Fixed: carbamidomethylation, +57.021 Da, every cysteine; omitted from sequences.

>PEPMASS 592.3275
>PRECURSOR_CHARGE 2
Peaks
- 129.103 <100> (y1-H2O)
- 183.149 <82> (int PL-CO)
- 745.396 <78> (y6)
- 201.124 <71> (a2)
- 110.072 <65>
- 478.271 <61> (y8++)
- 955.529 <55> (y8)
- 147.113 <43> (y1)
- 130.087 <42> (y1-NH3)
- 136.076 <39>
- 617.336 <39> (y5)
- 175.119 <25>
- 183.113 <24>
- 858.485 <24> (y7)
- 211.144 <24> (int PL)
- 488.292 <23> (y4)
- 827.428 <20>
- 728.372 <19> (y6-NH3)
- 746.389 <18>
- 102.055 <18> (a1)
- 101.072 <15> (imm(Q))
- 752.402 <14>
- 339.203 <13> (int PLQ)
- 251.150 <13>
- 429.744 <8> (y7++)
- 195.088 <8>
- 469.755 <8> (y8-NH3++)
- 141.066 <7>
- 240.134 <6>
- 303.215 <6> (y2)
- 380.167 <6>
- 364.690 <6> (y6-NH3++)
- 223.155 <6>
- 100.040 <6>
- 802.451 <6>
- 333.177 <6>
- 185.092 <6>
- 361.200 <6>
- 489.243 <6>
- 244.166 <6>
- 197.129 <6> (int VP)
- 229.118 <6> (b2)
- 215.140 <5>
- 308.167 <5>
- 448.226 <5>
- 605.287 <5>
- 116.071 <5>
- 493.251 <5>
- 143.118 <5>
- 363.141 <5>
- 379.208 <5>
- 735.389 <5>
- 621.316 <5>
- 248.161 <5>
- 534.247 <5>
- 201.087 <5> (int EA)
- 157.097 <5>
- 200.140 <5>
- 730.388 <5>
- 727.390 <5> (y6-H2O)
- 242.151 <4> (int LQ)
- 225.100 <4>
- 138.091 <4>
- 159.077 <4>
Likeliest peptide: EVPLQEANRK (99%)
Modified residues: none | Precursor error: +4.0 ppm | Share of listed intensity explained: 66% | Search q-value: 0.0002 | Organism: Neurospora crassa | Residues the ladder does not order: E1-V2, A7-N8

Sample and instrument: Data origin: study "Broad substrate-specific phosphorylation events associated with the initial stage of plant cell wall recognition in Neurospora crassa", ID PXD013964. Species sampled: Neurospora crassa. Sample details: strain: FGSC 2489; genotype: wild type; medium: Vogel's salts, pre-grown on 2% sucrose; treatment: D-galacturonic acid + L-rhamnose; dose: 1 mM each; time: 2 minute. The protease used was trypsin. The experiment used Q Exactive as its mass spectrometer.